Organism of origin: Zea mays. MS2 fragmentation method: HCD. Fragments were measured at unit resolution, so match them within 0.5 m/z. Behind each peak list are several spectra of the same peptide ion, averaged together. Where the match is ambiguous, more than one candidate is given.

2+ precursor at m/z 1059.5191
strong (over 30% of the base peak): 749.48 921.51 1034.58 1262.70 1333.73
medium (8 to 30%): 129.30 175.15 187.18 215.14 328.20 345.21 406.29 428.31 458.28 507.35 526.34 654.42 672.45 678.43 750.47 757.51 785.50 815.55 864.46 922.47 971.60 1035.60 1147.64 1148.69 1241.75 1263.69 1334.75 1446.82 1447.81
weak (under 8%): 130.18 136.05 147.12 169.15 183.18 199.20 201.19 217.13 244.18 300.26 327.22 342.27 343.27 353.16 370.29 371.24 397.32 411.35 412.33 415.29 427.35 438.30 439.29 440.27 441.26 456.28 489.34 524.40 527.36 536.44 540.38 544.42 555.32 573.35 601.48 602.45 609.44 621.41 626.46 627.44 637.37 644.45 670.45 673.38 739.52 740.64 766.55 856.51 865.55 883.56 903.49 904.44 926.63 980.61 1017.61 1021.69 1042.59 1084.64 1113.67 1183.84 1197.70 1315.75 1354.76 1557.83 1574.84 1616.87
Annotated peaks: 921.51 -> y10+, 1333.73 -> y14+, 749.48 -> y8+, 1034.58 -> y11+, 1262.70 -> y13+, 922.47 -> y10+ isotope, 1147.64 -> y12+, 1334.75 -> y14+ isotope, 864.46 -> y9+, 678.43 -> y7+, 1446.82 -> y15+, 215.14 -> b2+, 672.45 -> b6+, 328.20 -> b3+, 785.50 -> b7+, 187.18 -> a2+, 1035.60 -> y11+ isotope, 1263.69 -> y13+ isotope, 971.60 -> b9+, 654.42 -> b6-H2O+, 750.47 -> y8+ isotope, 507.35 -> y5+, 526.34 -> b5-H2O+, 1148.69 -> y12+ isotope, 757.51 -> a7+, 406.29 -> y4+, 175.15 -> y1+, 1447.81 -> y15+ isotope, 415.29 -> b4+, 1084.64 -> b10+, 904.44 -> y10-NH3+, 397.32 -> b4-H2O+, 1315.75 -> y14-H2O+, 856.51 -> b8+, 1574.84 -> y16+, 865.55 -> y9+ isotope, 544.42 -> b5+, 489.34 -> y5-H2O+, 621.41 -> y6+, 644.45 -> a6+, 903.49 -> y10-H2O+, 1557.83 -> y16-NH3+, 300.26 -> a3+, 244.18 -> y2-H2O+, 1017.61 -> y11-NH3+, 1197.70 -> b11+, 673.38 -> b6+ isotope
Top candidate: DVISEQIADLIGDAGNTGSSR
Conf.: near certain, 99%
Mods: none; Formula: C86H144N26O36; Calculated mass: 2117.0237 Da; Backbone bonds with an ion: 17 of 20; Stretches of unproven order: D1-V2, G18-S20